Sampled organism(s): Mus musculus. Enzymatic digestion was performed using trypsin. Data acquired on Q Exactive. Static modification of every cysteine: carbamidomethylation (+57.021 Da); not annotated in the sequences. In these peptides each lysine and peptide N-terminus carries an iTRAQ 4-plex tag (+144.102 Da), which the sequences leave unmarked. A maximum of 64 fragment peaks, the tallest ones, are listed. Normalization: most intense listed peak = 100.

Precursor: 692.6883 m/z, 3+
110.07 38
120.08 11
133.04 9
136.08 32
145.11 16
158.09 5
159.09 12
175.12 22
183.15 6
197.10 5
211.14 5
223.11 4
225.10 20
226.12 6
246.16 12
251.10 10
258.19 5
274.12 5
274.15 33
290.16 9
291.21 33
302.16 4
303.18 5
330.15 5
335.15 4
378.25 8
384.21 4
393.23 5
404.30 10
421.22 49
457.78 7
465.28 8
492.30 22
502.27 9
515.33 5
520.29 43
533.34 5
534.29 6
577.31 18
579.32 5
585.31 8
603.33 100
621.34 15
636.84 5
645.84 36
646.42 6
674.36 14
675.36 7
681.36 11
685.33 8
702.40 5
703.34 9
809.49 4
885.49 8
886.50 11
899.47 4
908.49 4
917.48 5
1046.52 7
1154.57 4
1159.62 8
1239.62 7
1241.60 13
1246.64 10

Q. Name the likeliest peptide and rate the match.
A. LEDNSLCYQYLEIK - confident, 99%

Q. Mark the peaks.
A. 291.21 y1, 404.30 y2, 533.34 y3, 646.42 y4, 809.49 y5, 258.19 b1, 502.27 b3, 703.34 b5, 515.33 y3-18, 685.33 b5-18, 133.04 C(cam) immonium, 136.08 Y immonium, 145.11 tag ion